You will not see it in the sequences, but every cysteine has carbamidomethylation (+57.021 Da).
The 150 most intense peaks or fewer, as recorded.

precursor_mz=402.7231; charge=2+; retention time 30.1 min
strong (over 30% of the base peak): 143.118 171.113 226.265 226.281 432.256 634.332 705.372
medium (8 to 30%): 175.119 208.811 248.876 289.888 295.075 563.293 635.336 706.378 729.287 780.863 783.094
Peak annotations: 634.332 is y6, 171.113 is b2, 705.372 is y7, 143.118 is a2, 432.256 is y4, 635.336 is y6 13C, 563.293 is y5, 175.119 is y1, 706.378 is y7 13C
Call: VAAMSVAR, probability 0.99
Modified residues: none | Elemental formula: C33H61N11O10S | Calculated mass: 803.4324 Da | Precursor mass error: -0.9 ppm | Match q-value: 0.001 | Protein: RNA helicase (CHLRE_03g182950v5, A0A2K3DXU4) | Location: 105-112 | Neutral mass: 803.432 Da

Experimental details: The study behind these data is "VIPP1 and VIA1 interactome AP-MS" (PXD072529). The study covers Synechocystis sp. PCC 6803 and Chlamydomonas reinhardtii. The sample: extract: co-immunoprecipitation eluate, in-gel trypsin digest. Peptides were produced with trypsin as the protease. The fragments were produced by HCD.